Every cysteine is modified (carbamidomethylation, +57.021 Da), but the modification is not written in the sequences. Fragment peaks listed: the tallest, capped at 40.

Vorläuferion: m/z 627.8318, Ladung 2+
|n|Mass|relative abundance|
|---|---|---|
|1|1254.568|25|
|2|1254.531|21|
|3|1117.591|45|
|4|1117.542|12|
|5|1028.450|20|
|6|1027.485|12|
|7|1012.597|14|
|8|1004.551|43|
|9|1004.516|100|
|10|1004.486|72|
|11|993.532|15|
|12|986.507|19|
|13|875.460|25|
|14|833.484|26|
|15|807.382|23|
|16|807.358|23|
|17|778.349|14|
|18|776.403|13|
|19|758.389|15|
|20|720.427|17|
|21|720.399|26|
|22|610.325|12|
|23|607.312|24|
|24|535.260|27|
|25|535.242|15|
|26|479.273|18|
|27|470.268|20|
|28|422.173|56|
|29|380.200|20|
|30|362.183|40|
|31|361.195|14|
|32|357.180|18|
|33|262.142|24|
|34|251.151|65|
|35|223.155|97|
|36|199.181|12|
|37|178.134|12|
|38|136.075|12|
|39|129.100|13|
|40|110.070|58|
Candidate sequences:
1) HIEVQLLCDK (prob. 99%)
Mods: only the fixed ones; Share of listed intensity explained: 64%; Backbone bonds with an ion: 8 of 9; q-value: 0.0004; Protein: Propionyl-CoA carboxylase alpha chain, mitochondrial (A0A0K0ER14); Position in protein: 262-271; Observed mass: 1253.649 Da; Residues whose order the peaks leave open: D9-K10
Peaks accounted for:
H immonium 110.070
a2 223.155
b2 251.151
y2 262.142
internal EVQ 357.180
b3-18 362.183
b3 380.200
y3 422.173
b4 479.273
y4 535.260
b5 607.312
b6 720.399
y6-18 758.389
y6 776.403
b7 833.484
y7 875.460
y8-18 986.507
b8 993.532
y8 1004.516
y9 1117.591

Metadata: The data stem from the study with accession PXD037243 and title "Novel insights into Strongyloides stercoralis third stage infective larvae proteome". The biological material was derived from Strongyloides stercoralis. The study characterises the proteome of Strongyloides stercoralis infective third-stage larvae (iL3) cultured from the stool of an infected person. Identified proteins were annotated by GO and InterPro terms and screened for low homology and predicted B-cell epitopes to propose serodiagnostic candidates. There is no comparison between conditions. Recorded for this sample: material: infective third-stage larvae (iL3); time: 3 days agar plate culture; extract: RapiGest SF in TEAB lysate, tryptic digest. The proteins underwent trypsin digestion. Which instrument? TripleTOF 5600.